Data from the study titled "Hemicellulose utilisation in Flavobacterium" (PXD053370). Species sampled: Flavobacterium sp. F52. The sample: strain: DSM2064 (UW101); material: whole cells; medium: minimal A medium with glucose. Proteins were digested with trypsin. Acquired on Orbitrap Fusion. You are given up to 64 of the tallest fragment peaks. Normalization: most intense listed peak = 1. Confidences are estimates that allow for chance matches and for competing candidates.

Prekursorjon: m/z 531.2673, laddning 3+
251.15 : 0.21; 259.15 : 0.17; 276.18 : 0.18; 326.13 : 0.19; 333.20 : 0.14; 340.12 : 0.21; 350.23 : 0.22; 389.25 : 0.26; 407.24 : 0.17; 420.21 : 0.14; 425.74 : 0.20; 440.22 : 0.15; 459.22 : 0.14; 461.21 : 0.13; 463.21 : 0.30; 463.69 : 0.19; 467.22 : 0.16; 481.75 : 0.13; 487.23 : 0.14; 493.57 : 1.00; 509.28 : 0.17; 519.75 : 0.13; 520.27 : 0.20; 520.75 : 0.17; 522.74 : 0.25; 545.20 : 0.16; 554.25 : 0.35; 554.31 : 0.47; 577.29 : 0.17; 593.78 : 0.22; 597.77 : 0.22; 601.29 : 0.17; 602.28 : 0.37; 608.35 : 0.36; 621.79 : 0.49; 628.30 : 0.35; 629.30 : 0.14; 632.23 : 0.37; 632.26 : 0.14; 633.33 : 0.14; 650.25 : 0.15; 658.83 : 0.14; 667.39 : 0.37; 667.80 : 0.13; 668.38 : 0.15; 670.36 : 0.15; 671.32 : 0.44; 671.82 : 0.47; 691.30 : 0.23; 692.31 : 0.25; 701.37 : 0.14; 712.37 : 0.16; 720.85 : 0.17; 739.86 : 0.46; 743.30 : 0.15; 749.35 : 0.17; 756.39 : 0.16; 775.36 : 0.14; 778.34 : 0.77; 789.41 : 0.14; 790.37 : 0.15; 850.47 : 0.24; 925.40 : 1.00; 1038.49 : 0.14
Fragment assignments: b2 = 251.15, internal SHD = 340.12, b4 = 407.24, y7^2+ = 463.21, y12^3+ = 493.57, y8^2+ = 519.75, internal HDYE = 545.20, y4 = 554.25, b5 = 554.31, b10^2+ = 577.29, y10^2+ = 621.79, b11^2+ = 658.83, b6 = 667.39, y11^2+ = 671.32, y11^2+ M+1 = 671.82, y5 = 691.30, y12^2+ = 739.86, y6 = 778.34, y7 = 925.40, y8 = 1038.49
Proposed peptide: IHVGFLFSHDYEK (confidence 99%)
Molecular formula: C76H106N18O20
Calculated mass: 1590.7831 Da
Share of listed intensity explained: 48%
Source protein: Glycosyl transferase family 2 (BB050_00139, A0AAC9GGC1)
Residues: 4-16
Precursor neutral mass: 1590.780 Da